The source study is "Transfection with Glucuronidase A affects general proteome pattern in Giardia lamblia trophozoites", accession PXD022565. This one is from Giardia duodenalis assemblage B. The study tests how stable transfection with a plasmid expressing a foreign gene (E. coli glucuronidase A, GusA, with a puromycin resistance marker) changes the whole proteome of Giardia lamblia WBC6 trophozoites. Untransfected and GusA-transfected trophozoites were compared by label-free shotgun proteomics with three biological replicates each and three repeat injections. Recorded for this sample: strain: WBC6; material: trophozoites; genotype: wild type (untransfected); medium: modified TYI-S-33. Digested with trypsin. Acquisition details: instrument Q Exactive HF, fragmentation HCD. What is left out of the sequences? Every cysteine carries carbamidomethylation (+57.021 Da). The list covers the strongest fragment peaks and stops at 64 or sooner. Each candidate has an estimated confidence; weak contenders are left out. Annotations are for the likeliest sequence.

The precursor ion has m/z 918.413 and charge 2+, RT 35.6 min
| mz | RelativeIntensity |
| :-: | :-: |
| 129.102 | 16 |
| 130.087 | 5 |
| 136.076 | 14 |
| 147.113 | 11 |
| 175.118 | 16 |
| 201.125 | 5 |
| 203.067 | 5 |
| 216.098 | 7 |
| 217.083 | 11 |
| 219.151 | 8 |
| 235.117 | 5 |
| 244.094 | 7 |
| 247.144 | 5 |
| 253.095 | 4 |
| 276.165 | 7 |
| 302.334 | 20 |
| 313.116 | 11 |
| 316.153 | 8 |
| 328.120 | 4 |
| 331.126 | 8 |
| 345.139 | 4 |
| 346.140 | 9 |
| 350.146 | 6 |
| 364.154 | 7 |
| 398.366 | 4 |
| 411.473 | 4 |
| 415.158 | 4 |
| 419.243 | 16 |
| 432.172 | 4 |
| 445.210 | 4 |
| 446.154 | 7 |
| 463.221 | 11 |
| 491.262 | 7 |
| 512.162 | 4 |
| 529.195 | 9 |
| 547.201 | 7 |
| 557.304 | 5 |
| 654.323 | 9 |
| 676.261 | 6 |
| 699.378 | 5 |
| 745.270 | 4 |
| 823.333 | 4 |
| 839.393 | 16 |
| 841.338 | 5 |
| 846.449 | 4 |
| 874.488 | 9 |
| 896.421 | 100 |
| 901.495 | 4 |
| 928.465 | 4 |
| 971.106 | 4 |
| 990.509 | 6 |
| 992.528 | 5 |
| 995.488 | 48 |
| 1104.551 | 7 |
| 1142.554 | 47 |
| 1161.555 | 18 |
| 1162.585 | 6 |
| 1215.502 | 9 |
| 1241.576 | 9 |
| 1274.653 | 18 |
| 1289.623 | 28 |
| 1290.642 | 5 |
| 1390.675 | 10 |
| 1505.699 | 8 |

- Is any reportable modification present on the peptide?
  No modification to report.

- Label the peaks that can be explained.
  y1 = 175.118; y2 = 276.165; y4 = 491.262; y5 = 654.323; y7 = 839.393; y8 = 896.421; y9 = 995.488; y10 = 1142.554; y11 = 1289.623; y12 = 1390.675; y13 = 1505.699; b2 = 203.067; b3 = 331.126; b4 = 446.154; b5 = 547.201; b7 = 841.338; b3-H2O = 313.116; b5-H2O = 529.195; b6-H2O = 676.261; b7-H2O = 823.333; int(SQ) = 216.098; int(DT) = 217.083; int(FV-CO) = 219.151; int(QD) = 244.094; int(FV) = 247.144; int(QDT) = 345.139; int(SQDT) = 432.172; immonium Y = 136.076

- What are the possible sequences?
  DSQDTFFVGGQYSQTR (secure)